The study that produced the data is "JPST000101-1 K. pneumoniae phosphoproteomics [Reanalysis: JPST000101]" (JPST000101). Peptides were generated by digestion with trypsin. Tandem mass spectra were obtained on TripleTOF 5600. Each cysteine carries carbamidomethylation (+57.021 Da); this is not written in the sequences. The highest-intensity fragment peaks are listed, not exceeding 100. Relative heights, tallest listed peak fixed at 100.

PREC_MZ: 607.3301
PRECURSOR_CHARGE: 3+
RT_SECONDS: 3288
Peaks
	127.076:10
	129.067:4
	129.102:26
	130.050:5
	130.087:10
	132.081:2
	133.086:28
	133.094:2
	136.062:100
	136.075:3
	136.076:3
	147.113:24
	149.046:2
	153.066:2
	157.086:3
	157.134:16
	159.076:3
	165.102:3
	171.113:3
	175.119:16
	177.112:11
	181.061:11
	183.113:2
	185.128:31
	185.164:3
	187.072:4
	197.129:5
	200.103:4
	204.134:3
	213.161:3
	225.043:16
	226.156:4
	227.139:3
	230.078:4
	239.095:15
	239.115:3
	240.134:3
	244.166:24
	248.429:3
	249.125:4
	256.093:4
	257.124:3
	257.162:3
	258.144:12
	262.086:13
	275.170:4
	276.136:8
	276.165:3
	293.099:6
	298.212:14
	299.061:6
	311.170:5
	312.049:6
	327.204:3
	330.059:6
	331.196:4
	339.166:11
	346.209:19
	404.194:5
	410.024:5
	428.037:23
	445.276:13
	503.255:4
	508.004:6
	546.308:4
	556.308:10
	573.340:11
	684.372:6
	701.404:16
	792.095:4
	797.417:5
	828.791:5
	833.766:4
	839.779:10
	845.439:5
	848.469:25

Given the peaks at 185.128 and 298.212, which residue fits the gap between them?
That is a gap of 113.084, so it matches leucine or isoleucine (L/I) (residue mass 113.084).

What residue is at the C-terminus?
That is lysine (K).

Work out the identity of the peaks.
147.113 = y1; 275.170 = y2; 346.209 = y3; 445.276 = y4; 573.340 = y5; 701.404 = y6; 848.469 = y7; 185.128 = b2; 298.212 = b3; 129.102 = y1-H2O; 130.087 = y1-NH3; 257.162 = y2-H2O; 258.144 = y2-NH3; 556.308 = y5-NH3; 684.372 = y6-NH3; 845.439 = y15-NH3++; 157.134 = a2; 327.204 = internal-LVN; 404.194 = internal-FQQ

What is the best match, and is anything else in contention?
- IALVNM(ox)NSLFQQVAQK, 99%

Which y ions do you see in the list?
y1, y2, y3, y4, y5, y6 and y7.

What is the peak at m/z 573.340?
m/z: 573.340 | Ion: y5 | Description: the last 5 residues (QVAQK), charge 1+

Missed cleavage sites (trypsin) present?
Missed sites: 0.

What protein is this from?
Chaperone protein Skp (skp, W9BCB1), residues 24 to 39; it is shared, with other genes numbering 1.